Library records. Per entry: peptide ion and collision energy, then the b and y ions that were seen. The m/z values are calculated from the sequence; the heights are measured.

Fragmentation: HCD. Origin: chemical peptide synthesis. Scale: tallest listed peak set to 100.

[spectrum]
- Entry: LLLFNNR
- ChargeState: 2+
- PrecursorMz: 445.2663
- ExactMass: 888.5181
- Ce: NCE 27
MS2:
175.1190	2 <y1>
227.1754	32 <b2>
332.1823	6 <y5^2>
340.2595	2 <b3>
388.7243	2 <y6^2>
403.2048	11 <y3>
550.2732	40 <y4>
663.3573	100 <y5>
776.4413	15 <y6>

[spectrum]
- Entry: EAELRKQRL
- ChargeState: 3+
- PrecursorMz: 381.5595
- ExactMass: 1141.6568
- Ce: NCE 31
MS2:
201.0870	4 <b2>
288.2030	6 <y2>
350.7325	86 <y5^2>
407.2745	91 <y6^2>
416.2616	17 <y3>
471.7958	100 <y7^2>
506.2883	10 <b8^2>
507.3144	40 <y8^2>
544.3566	21 <y4>

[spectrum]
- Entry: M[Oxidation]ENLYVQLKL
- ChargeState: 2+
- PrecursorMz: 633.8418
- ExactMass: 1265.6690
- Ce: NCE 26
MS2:
132.1019	4 <y1>
260.1969	79 <y2>
277.0853	70 <b2>
373.2809	35 <y3>
391.1282	50 <b3>
501.3395	61 <y4>
504.2122	53 <b4>
568.2944	7 <b9^2>
600.4079	62 <y5>
667.2756	35 <b5>
763.4713	100 <y6>
766.3440	25 <b6>
876.5553	45 <y7>
894.4026	22 <b7>
990.5983	84 <y8>
1007.4866	37 <b8>
1119.6409	17 <y9>

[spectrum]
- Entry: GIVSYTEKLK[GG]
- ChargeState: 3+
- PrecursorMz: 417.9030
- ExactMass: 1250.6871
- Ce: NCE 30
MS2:
171.1128	54 <b2>
261.1557	23 <y1>
270.1812	5 <b3>
366.7162	8 <y5^2>
374.2398	28 <y2>
448.2478	3 <y6^2>
502.3347	33 <y3>
631.3774	44 <y4>
732.4250	100 <y5>
895.4883	39 <y6>
982.5204	37 <y7>

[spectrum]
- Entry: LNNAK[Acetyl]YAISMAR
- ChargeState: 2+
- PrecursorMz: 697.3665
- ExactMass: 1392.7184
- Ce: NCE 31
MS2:
175.1190	12 <y1>
228.1343	27 <b2>
342.1772	16 <b3>
377.1966	7 <y3>
413.2143	10 <b4>
464.2286	38 <y4>
491.2629	2 <y8^2>
577.3126	24 <y5>
583.3198	3 <b5>
648.3497	55 <y6>
811.4131	100 <y7>
981.5186	59 <y8>
1052.5558	31 <y9>
1166.5986	36 <y10>
1280.6416	4 <y11>

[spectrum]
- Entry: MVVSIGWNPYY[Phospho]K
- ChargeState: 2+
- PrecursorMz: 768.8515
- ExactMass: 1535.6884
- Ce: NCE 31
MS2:
147.1128	19 <y1>
231.1162	59 <b2>
330.1846	12 <b3>
417.2166	7 <b4>
650.2585	100 <y4>
764.3015	26 <y5>
950.3808	14 <y6>
1007.4023	64 <y7>
1120.4863	17 <y8>
1207.5183	31 <y9>
1306.5868	19 <y10>

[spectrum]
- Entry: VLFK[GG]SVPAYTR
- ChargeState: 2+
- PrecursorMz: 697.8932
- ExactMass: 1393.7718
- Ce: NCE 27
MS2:
175.1190	4 <y1>
213.1598	20 <b2>
276.1666	7 <y2>
360.2282	4 <b3>
439.2299	4 <y3>
510.2671	4 <y4>
518.2827	22 <y8^2>
591.8170	100 <y9^2>
602.3660	17 <b4>
607.3198	94 <y5>
648.3589	14 <y10^2>
689.3981	18 <b5>
706.3882	24 <y6>
788.4665	16 <b6>
793.4203	91 <y7>
1035.5582	29 <y8>
1182.6266	23 <y9>

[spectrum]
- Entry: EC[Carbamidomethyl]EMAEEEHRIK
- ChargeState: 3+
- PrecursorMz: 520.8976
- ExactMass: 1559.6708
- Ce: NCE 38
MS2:
147.1128	28 <y1>
260.1969	13 <y2>
277.1821	14 <y4^2>
290.0805	27 <b2>
341.7034	6 <y5^2>
406.2247	14 <y6^2>
416.2980	43 <y3>
470.7460	24 <y7^2>
506.2645	66 <y8^2>
553.3569	100 <y4>
571.7848	39 <y9^2>
636.3061	13 <y10^2>
682.3995	56 <y5>
811.4421	76 <y6>
940.4847	51 <y7>
1011.5218	56 <y8>

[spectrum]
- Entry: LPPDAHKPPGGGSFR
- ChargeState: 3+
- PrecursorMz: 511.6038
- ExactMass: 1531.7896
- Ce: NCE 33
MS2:
175.1190	3 <y1>
211.1441	16 <b2>
339.1719	15 <y7^2>
387.6983	72 <y8^2>
451.7458	5 <y9^2>
520.2752	4 <y10^2>
523.2623	2 <y5>
555.7938	11 <y11^2>
580.2838	9 <y6>
613.3073	7 <y12^2>
631.3198	1 <b6>
661.8336	66 <y13^2>
677.3365	31 <y7>
710.3600	13 <y14^2>
759.4148	2 <b7>
774.3893	100 <y8>
902.4843	10 <y9>
1039.5432	1 <y10>

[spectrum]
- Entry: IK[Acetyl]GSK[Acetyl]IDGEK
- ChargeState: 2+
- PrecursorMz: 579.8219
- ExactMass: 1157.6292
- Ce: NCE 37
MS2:
147.1128	12 <y1>
276.1554	2 <y2>
284.1969	21 <b2>
333.1768	35 <y3>
341.2183	4 <b3>
428.2504	5 <b4>
448.2038	29 <y4>
523.2798	20 <y9^2>
561.2878	20 <y5>
598.3559	5 <b5>
731.3934	9 <y6>
818.4254	15 <y7>
875.4469	100 <y8>
1045.5524	23 <y9>

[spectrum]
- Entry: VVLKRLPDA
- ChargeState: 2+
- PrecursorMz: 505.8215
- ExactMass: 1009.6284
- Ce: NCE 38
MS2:
199.1441	31 <b2>
205.0819	1 <y2>
302.1347	12 <y3>
350.2110	3 <y6^2>
406.7531	29 <y7^2>
415.2187	3 <y4>
456.2873	24 <y8^2>
461.2976	4 <b8^2>
571.3198	16 <y5>
596.4243	5 <b5>
699.4148	46 <y6>
709.5083	2 <b6>
812.4988	100 <y7>
911.5673	16 <y8>